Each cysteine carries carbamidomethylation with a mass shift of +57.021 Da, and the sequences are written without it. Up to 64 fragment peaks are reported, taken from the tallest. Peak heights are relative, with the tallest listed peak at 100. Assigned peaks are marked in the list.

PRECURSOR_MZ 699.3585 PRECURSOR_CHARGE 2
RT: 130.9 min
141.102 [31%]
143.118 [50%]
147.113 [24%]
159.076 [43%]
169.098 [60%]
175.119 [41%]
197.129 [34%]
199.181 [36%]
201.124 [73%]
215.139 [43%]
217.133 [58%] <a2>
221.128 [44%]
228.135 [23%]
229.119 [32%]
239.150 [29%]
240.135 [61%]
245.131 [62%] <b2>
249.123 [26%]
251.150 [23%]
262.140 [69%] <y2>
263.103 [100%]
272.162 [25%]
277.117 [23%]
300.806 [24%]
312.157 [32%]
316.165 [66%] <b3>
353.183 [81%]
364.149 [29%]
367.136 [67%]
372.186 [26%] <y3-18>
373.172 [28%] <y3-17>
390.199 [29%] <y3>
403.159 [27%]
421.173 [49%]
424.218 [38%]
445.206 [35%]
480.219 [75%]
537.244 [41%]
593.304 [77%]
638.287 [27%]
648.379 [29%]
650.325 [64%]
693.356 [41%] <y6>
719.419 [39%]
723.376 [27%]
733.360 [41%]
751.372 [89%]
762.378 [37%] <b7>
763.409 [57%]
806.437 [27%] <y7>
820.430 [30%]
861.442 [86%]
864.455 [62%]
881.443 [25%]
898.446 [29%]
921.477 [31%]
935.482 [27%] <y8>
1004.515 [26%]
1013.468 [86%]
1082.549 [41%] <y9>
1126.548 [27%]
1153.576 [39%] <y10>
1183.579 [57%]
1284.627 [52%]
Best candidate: FPAFELGFVQKD - high, 99%
Calculated mass: 1396.7027 Da; Error: -0.2 ppm; Share of listed intensity explained: 19%; Bonds covered: 8 of 11; Protein: LanC like glutathione S-transferase 2 (Lancl2, A0ABK0LJ32); Taxon: Rattus norvegicus; Order not shown by the fragments: F1-P2, F8-V9, K11-D12

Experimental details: Origin (species): Rattus norvegicus. Proteins were proteolysed with trypsin. MS/MS on Q Exactive, fragmentation by HCD.